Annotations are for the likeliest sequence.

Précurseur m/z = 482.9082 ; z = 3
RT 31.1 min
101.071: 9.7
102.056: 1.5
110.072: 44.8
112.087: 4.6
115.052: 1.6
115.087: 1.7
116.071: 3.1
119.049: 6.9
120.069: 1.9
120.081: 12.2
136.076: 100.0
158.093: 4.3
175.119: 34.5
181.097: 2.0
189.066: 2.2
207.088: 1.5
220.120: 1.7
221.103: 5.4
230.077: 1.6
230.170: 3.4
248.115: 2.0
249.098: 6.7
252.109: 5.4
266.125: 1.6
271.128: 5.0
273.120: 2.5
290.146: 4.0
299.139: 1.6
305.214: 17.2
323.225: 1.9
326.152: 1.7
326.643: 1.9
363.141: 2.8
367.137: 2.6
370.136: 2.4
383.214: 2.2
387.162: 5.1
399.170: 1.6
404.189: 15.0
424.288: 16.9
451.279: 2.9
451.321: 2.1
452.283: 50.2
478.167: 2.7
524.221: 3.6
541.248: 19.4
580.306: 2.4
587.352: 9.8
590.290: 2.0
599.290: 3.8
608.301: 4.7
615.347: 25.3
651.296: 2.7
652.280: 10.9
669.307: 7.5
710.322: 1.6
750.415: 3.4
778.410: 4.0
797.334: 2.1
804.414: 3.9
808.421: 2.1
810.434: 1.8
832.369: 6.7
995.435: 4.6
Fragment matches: 175.119 [y(1)], 290.146 [y(2)], 404.189 [y(3)], 541.248 [y(4)], 271.128 [y(4)++], 669.307 [y(5)], 832.369 [y(6)], 995.435 [y(7)], 452.283 [b(1)], 615.347 [b(2)], 778.410 [b(3)], 158.093 [y(1)-NH3], 273.120 [y(2)-NH3], 387.162 [y(3)-NH3], 524.221 [y(4)-NH3], 651.296 [y(5)-H2O], 652.280 [y(5)-NH3], 326.152 [y(5)-H2O++], 326.643 [y(5)-NH3++], 424.288 [a(1)], 587.352 [a(2)], 750.415 [a(3)], 230.077 [int(ND)], 252.109 [int(HN)], 266.125 [int(QH)], 367.137 [int(HND)], 101.071 [imm Q], 110.072 [imm H], 112.087 [imm R-NH3], 120.081 [imm F], 136.076 [imm Y], 305.214 [intact tag]
Peptide matches:
* [+304.2071]-FYYQHNDR | 0.99
Modified residues: a TMTpro tag on the N-terminus; Calculated mass: 1445.7013 Da; Explained intensity: 84%; Backbone bonds with an ion: 7 of 7; Protein match: Bis(5'-adenosyl)-triphosphatase ENPP4 (ENPP4, Q9Y6X5); Organism: Homo sapiens; Measured neutral mass: 1445.703 Da

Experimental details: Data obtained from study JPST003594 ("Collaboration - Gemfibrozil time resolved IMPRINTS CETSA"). The sample comes from Homo sapiens. Sample details: strain: PC3; fraction: 12. Protein cleavage by trypsin. These are HCD spectra acquired on Q Exactive.